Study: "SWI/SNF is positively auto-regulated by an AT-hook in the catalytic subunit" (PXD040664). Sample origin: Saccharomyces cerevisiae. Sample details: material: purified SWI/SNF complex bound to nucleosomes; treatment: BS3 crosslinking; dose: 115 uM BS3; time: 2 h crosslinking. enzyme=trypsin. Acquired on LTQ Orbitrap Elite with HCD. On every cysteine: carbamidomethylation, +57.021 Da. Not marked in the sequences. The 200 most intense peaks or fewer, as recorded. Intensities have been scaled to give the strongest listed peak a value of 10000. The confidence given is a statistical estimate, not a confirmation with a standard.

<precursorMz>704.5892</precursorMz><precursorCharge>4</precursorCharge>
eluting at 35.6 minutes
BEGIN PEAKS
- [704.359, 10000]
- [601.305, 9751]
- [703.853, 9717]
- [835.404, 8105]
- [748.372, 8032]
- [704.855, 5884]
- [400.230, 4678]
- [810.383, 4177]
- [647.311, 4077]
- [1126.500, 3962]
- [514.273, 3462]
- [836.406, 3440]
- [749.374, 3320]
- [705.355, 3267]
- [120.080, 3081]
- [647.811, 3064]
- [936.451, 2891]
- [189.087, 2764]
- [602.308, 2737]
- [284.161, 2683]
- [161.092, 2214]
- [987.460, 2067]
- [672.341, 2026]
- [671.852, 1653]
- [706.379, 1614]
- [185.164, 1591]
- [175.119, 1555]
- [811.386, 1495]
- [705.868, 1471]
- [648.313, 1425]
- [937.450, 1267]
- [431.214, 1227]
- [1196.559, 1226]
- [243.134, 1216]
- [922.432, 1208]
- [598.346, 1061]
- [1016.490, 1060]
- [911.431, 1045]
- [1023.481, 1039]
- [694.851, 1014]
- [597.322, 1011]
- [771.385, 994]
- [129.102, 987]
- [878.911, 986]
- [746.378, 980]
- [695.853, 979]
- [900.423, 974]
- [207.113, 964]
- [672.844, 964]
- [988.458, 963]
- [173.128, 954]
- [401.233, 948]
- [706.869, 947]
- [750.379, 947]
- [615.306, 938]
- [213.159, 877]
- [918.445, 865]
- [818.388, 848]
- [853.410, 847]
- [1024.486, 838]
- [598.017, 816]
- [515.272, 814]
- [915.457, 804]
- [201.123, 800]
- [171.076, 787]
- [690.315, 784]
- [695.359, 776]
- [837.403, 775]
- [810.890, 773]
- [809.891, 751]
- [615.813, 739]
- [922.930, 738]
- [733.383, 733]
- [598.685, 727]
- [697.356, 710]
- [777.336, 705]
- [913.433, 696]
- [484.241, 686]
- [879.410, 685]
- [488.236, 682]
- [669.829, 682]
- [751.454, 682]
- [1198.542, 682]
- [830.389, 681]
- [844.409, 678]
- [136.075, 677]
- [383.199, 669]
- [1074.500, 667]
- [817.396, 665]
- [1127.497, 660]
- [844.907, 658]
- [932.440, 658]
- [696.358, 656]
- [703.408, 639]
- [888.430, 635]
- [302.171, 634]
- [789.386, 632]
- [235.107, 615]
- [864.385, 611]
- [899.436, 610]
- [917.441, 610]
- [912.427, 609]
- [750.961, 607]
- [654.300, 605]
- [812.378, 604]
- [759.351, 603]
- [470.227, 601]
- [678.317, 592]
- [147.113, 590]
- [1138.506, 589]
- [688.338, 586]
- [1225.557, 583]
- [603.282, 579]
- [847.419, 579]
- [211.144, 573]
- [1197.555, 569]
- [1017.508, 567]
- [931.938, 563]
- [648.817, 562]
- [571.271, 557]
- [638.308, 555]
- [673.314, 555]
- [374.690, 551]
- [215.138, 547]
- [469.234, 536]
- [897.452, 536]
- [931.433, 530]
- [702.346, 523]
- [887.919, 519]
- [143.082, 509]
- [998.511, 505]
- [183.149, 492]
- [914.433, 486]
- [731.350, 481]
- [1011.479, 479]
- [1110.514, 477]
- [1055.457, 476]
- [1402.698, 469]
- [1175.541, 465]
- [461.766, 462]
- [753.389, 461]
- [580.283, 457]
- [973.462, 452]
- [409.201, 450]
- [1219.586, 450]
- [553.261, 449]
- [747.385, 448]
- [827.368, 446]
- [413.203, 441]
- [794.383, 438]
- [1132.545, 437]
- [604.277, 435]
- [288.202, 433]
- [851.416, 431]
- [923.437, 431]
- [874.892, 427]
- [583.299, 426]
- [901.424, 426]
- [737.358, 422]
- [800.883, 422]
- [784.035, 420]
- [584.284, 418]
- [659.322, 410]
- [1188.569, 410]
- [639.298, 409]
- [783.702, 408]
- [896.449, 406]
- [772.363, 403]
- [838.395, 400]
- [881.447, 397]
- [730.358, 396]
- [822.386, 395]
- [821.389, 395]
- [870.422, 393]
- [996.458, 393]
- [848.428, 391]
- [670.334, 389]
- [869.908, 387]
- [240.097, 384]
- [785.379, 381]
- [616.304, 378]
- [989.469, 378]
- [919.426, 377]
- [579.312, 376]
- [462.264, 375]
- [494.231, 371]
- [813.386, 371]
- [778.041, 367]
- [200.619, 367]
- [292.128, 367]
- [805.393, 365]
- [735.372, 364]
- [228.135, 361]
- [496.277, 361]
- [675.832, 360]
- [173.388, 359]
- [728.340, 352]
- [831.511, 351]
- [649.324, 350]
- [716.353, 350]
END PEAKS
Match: TSLEGTTVQVKEETDSSSTSFSNPQR (prob. 0.99)
Formula: C115H187N33O49; Calculated monoisotopic mass: 2814.3155 Da; Mass error: +4.3 ppm; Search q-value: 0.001; Organism: Saccharomyces cerevisiae; Observed mass: 2814.328 Da
Assignments: 120.080 -> imm F, 161.092 -> a2, 171.076 -> b2-H2O, 173.128 -> int. SL-CO, 175.119 -> y1, 189.087 -> b2, 200.619 -> y3 2+, 201.123 -> int. SL, 207.113 -> int. SF-CO, 215.138 -> int. LE-CO, 228.135 -> int. VQ, 235.107 -> int. SF, 243.134 -> int. LE, 284.161 -> b3-H2O, 302.171 -> b3, 374.690 -> y6 2+, 383.199 -> y3-NH3, 400.230 -> y3, 401.233 -> y3 isotope, 409.201 -> y7-H2O 2+, 413.203 -> b4-H2O, 431.214 -> b4, 470.227 -> b5-H2O, 488.236 -> b5, 514.273 -> y4, 515.272 -> y4 isotope, 571.271 -> b6-H2O, 583.299 -> y5-H2O, 601.305 -> y5, 602.308 -> y5 isotope, 730.358 -> y6-H2O, 731.350 -> y6-NH3, 748.372 -> y6, 749.374 -> y6 isotope, 750.379 -> y6 2nd isotope, 771.385 -> b8-H2O, 800.883 -> b15-H2O 2+, 809.891 -> b15 2+, 817.396 -> y7-H2O, 835.404 -> y7, 836.406 -> y7 isotope, 837.403 -> y7 2nd isotope, 844.409 -> b16-H2O 2+, 844.907 -> b16-H2O 2+ isotope, 853.410 -> b16 2+, 887.919 -> b17-H2O 2+, 900.423 -> b9-NH3, 901.424 -> b9-NH3 isotope, 918.445 -> y8-H2O, 919.426 -> y8-NH3, 931.433 -> b18-H2O 2+, 931.938 -> b18-H2O 2+ isotope, 932.440 -> b18-H2O 2+ 2nd isotope, 936.451 -> y8, 937.450 -> y8 isotope, 998.511 -> b10-H2O, 1023.481 -> y9, 1024.486 -> y9 isotope, 1110.514 -> y10, 1402.698 -> b13